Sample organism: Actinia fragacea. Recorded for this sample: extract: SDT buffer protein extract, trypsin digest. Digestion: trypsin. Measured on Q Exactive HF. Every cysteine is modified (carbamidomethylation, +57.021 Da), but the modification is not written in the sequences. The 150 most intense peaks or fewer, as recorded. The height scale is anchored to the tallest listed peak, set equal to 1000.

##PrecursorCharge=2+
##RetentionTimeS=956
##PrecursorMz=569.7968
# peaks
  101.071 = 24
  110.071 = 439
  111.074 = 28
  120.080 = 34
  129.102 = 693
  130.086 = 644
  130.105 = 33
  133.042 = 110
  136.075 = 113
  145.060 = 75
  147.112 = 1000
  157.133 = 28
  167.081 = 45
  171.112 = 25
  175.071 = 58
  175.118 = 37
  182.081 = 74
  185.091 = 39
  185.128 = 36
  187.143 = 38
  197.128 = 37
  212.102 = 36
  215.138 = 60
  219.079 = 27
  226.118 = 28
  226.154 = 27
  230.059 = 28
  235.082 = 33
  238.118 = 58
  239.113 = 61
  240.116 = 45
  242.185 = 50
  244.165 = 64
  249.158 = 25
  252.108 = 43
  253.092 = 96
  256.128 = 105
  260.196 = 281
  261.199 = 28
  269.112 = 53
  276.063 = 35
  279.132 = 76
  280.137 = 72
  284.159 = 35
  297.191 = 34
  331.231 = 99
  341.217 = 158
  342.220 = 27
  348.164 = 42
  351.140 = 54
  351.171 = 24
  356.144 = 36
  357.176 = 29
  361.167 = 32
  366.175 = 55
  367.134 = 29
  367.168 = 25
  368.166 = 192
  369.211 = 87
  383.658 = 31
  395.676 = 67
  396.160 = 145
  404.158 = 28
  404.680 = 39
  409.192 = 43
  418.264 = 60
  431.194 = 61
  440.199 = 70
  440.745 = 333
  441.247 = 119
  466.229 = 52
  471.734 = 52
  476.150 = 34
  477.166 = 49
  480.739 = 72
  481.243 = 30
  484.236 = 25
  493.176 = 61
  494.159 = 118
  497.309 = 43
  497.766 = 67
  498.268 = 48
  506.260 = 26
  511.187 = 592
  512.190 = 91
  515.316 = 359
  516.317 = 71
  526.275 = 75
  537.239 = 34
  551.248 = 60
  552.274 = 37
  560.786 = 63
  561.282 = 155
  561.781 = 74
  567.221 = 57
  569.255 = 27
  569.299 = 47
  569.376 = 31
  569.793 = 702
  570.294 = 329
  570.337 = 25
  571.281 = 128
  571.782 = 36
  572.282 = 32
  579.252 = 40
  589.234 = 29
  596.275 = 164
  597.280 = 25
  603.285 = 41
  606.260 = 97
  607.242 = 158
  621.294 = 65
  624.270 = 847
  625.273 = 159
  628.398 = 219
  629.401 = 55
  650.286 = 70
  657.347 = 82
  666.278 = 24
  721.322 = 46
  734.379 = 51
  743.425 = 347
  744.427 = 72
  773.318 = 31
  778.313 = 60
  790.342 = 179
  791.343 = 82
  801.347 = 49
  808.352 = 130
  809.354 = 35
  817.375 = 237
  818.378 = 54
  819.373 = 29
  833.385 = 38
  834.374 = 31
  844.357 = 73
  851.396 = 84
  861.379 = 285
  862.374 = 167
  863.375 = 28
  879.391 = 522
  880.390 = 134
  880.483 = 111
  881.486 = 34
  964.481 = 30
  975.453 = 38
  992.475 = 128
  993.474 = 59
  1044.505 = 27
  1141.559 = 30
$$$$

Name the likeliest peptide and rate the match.
SGNHDLPSAIK (secure, 99%)

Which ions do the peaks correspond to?
147.112 y1 | 260.196 y2 | 331.231 y3 | 418.264 y4 | 515.316 y5 | 628.398 y6 | 743.425 y7 | 880.483 y8 | 440.745 y8(2+) | 497.766 y9(2+) | 526.275 y10(2+) | 145.060 b2 | 396.160 b4 | 511.187 b5 | 624.270 b6 | 721.322 b7 | 361.167 b7(2+) | 808.352 b8 | 404.680 b8(2+) | 879.391 b9 | 440.199 b9(2+) | 992.475 b10 | 129.102 y1-H2O | 130.086 y1-NH3 | 242.185 y2-H2O | 497.309 y5-H2O | 249.158 y5-H2O(2+) | 493.176 b5-H2O | 494.159 b5-NH3 | 606.260 b6-H2O | 607.242 b6-NH3 | 790.342 b8-H2O | 395.676 b8-H2O(2+) | 861.379 b9-H2O | 431.194 b9-H2O(2+) | 975.453 b10-NH3 | 368.166 a4 | 596.275 a6 | 851.396 a9 | 964.481 a10 | 560.786 parent-H2O(2+) | 561.282 parent-NH3(2+) | 569.793 parent(2+) | 157.133 int(AI-CO) | 167.081 int(PS-H2O) | 185.091 int(PS) | 185.128 int(AI) | 238.118 int(PSA-H2O) | 252.108 int(NH) | 253.092 int(HD) | 256.128 int(PSA) | 366.175 int(HDL) | 367.134 int(NHD) | 369.211 int(LPSA) | 110.071 H immonium | 111.074 H immonium 13C | 130.105 y1-H2O 13C | 261.199 y2 13C | 441.247 y8(2+) 13C | 498.268 y9(2+) 13C | 512.190 b5 13C | 516.317 y5 13C | 561.781 parent-NH3(2+) 13C | 570.294 parent(2+) 13C | 597.280 a6 13C | 625.273 b6 13C | 629.401 y6 13C | 744.427 y7 13C | 791.343 b8-H2O 13C | 809.354 b8 13C | 880.390 b9 13C | 881.486 y8 13C | 993.474 b10 13C

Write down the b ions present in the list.
b2, b4, b5, b6, b7, b8, b9 and b10.

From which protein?
50 kDa hatching enzyme-like (LOC116289245, A0A6P8H6G9, Actinia tenebrosa), residues 38 to 48.